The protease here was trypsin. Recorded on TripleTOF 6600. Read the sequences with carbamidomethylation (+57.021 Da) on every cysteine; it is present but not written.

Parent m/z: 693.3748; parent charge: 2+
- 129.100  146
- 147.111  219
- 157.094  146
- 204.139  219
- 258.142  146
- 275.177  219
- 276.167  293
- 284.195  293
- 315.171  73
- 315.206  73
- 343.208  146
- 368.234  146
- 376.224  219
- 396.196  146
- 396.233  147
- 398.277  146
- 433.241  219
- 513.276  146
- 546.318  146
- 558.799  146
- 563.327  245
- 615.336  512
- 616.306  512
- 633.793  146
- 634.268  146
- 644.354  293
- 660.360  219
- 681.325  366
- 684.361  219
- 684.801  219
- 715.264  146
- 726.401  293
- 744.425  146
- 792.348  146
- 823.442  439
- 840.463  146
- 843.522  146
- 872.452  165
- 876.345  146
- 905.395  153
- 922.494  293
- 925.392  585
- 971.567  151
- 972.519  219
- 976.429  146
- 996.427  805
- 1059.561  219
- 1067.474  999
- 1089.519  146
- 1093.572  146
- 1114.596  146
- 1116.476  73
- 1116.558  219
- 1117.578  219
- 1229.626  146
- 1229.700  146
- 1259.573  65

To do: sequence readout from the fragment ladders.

The uncharged mass of the precursor at m/z 693.3748 (2+) is 1384.735 Da.

Here is the y series, read from the C-terminus and starting from water plus a proton (19.018):
y1 147.111: +128.093 = K
y2 275.177: +128.066 = Q
y3 376.224: +101.047 = T
y4 433.241: +57.017 = G
y5 546.318: +113.077 = L/I
y6 660.360: +114.042 = N
y7 823.442: +163.082 = Y
y8 922.494: +99.052 = V
y9 1059.561: +137.067 = H
From: last y ion; to: whole peptide (MH+); difference: 326.18 = residues not identified by this step

Reading the b ions from the N-terminus, with a proton (1.007) as the start:
b? 157.094: +156.087 = a gap (could be R, or G + V, in either order)
b? 563.327: +406.233 = residues not identified by this step
b? 726.401: +163.074 = Y

The complement of y 1059.561 lies 170.09 from b 157.094: a gap (could be A + V, or G + L/I, in either order)

Together the steps give [156.087 Da][170.09 Da]HVYNLGTQK, with each open stretch written as its mass. I and L are not distinguished.

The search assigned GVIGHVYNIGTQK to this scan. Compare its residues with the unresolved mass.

GV accounts for the 156.087 gap (calc. 156.090).
IG accounts for the 170.09 gap (calc. 170.106).
Calculated mass 1384.746 Da; observed 1384.735 Da.

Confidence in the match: 90%
Peak annotations:
  147.11 y1
  275.18 y2
  376.22 y3
  433.24 y4
  546.32 y5
  660.36 y6
  823.44 y7
  922.49 y8
  1059.56 y9
  1116.56 y10
  558.80 y10^2+
  615.34 y11^2+
  157.09 b2
  563.33 b6
  726.40 b7
  258.14 y2-17
  1093.57 b11-18
  129.10 a2